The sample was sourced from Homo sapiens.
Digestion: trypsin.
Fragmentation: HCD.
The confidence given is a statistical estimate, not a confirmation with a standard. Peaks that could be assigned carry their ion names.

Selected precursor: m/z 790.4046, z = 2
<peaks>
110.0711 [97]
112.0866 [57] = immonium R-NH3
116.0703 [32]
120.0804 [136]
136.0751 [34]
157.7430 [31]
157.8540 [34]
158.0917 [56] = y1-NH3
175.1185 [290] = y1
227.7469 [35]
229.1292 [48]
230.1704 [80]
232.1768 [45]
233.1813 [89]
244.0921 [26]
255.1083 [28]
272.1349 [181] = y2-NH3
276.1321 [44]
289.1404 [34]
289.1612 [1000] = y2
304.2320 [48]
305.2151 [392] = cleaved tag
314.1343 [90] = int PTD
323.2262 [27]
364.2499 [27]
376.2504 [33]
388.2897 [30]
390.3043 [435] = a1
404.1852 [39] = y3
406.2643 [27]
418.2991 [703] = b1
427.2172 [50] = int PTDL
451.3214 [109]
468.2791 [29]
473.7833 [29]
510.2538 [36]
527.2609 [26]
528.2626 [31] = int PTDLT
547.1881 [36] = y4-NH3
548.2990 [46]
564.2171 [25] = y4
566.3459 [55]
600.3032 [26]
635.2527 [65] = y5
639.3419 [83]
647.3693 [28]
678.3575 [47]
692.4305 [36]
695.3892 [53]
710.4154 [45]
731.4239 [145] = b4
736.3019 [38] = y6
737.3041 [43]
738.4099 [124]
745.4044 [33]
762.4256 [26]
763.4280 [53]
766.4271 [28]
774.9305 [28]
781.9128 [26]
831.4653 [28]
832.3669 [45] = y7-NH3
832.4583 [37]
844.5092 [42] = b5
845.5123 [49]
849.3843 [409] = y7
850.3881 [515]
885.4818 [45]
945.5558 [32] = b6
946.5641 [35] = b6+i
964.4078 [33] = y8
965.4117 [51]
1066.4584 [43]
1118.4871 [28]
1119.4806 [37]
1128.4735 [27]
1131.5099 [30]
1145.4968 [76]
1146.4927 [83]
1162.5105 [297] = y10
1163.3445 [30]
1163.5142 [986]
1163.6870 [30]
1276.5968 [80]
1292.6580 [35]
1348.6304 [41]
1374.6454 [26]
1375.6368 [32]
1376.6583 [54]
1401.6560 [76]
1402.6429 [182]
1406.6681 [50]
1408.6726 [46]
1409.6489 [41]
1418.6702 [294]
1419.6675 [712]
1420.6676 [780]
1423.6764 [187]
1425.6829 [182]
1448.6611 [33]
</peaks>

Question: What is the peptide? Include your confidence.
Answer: (tmtpro)-LPTDLTAC(cam)DNR (prob. 99%)

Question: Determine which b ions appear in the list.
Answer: b1, b4, b5 and b6.

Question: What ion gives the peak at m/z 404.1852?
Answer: What appears at m/z 404.1852 is y3, namely the last 3 residues (DNR), charge 1+.

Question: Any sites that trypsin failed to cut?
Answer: Zero.